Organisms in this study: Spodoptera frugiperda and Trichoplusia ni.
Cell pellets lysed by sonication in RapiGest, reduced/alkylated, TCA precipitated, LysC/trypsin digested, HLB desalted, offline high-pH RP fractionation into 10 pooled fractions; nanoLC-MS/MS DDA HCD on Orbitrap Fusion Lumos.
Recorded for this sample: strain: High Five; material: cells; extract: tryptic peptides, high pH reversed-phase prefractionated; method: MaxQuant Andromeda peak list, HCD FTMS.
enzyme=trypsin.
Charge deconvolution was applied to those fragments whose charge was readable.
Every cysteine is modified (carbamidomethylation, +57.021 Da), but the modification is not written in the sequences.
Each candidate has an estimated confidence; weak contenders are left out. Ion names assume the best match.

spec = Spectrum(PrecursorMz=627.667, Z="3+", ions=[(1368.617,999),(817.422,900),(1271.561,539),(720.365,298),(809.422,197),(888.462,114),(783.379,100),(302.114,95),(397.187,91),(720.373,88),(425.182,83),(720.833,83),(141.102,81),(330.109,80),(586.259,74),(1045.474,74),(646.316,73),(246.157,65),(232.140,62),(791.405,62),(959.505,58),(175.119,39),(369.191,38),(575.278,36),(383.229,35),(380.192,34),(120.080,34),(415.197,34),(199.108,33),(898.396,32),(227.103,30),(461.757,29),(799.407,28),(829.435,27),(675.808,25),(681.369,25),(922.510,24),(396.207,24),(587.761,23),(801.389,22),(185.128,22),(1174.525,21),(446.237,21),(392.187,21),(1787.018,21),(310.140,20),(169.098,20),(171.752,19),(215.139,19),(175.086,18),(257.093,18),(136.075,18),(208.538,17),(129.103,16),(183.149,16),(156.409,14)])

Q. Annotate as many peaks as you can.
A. immonium Y (136.075); y1 (175.119); y2 (232.140); b3 (380.192); b7-H2O(2+) (396.207); b8(2+) (461.757); b6 (681.369); y6 (720.365); b7-H2O (791.405); b7 (809.422); y7 (817.422); y8 (888.462); b8 (922.510); y9 (959.505)

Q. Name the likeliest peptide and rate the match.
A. LHELTSQLAAPPLYN[+0.9840]GR
ID confidence: 95%

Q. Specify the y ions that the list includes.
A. y1, y2, y6, y7, y8 and y9.

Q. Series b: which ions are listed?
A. b3, b6, b7 and b8.

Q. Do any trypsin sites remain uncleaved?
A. It has none.

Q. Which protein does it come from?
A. SFRICE_001621 (SFRICE_001621, A0A2H1VK63, Spodoptera frugiperda), residues 484 to 500; it is shared, with other genes numbering 2.